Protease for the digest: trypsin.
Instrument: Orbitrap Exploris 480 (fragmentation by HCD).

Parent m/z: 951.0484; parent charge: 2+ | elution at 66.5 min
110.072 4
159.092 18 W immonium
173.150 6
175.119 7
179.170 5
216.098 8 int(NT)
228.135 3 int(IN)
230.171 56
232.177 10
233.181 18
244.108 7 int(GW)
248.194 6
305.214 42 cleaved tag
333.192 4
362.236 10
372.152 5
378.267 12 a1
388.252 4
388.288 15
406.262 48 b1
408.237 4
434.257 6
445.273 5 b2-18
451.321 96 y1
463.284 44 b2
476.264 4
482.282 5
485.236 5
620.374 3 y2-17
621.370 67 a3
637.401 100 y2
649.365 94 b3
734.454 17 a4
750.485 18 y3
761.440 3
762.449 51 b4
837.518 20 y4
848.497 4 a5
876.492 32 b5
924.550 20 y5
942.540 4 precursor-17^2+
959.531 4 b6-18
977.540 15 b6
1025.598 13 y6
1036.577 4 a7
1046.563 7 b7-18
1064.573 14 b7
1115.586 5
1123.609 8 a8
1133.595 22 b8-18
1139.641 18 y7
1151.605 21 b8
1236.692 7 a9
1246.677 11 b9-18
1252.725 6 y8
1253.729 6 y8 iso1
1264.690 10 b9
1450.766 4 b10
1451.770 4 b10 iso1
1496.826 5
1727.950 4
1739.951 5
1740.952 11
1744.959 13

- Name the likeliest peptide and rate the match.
  (tmtpro)-TGWINTSSIWK(tmtpro)
Est. probability: 99%
Competing matches: nothing close

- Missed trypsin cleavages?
  Missed cleavages: none.

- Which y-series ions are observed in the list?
  y1, y2, y3, y4, y5, y6, y7 and y8.

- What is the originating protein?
  Isoleucine--tRNA ligase, mitochondrial (Iars2, Q8BIJ6), residues 861 to 871.